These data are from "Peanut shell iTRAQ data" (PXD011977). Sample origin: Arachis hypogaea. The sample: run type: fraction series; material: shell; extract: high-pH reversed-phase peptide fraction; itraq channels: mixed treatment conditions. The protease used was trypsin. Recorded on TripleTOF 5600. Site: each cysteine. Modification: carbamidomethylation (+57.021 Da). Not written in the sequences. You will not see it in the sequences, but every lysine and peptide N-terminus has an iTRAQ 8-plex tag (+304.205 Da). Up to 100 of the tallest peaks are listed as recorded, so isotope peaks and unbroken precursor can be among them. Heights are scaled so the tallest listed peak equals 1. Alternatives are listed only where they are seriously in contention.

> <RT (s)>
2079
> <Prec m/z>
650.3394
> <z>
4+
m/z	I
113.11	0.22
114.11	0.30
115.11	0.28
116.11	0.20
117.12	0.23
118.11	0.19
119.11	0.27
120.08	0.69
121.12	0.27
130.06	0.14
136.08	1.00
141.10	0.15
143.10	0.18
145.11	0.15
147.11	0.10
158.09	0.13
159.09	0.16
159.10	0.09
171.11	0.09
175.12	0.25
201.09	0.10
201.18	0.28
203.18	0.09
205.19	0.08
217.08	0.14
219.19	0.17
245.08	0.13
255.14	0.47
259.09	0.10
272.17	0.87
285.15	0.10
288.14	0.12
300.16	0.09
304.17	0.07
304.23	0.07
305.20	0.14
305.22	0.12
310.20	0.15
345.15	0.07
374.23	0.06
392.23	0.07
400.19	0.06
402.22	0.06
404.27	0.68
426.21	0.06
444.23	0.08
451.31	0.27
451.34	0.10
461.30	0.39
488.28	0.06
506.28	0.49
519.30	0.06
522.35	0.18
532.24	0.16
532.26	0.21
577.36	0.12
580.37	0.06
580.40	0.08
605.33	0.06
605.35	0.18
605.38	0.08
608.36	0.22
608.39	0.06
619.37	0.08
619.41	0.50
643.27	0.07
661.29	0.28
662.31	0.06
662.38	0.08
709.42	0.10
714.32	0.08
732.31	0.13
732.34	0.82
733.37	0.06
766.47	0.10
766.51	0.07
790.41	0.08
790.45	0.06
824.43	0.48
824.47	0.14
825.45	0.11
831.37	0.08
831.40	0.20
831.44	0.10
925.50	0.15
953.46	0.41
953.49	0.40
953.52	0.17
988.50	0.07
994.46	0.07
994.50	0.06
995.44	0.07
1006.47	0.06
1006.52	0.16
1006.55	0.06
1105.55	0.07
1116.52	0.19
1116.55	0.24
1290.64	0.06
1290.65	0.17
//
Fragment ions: 451.31 = y1+ +K | 522.35 = y2+ +A | 619.41 = y3+ +P | 310.20 = y3++ | 766.47 = y4+ +F | 506.28 = b2+ +SN | 605.35 = b3+ +V | 662.38 = b4+ +G | 1006.52 = b7+ +QTD | 1290.65 = b10+ +VNA | 488.28 = b2-H2O+ | 988.50 = b7-H2O+ | 577.36 = a3+ | 159.09 = W immonium | 113.11 = reporter | 114.11 = reporter | 115.11 = reporter | 116.11 = reporter | 117.12 = reporter | 118.11 = reporter | 119.11 = reporter | 121.12 = reporter
Peptide candidates:
1) SNVGQTDVNAVTWGVFPAK (confident)
Error: -29.9 ppm; Bond coverage: 9 of 18; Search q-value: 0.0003; From protein: Methylenetetrahydrofolate reductase (Ahy_A01g003736, A0A445ETR1); Organism: Arachis hypogaea; Precursor neutral mass: 2597.328 Da
Another precursor seems to contribute: VGFTDEYVAEMEPR, 3+, precursor 649.64. Ions: 175.12 = y1+ | 272.17 = y2+ | 461.30 = b2+ | 661.29 = y5+ | 953.49 = b6+ | 994.46 = y8+ | 1116.55 = b7+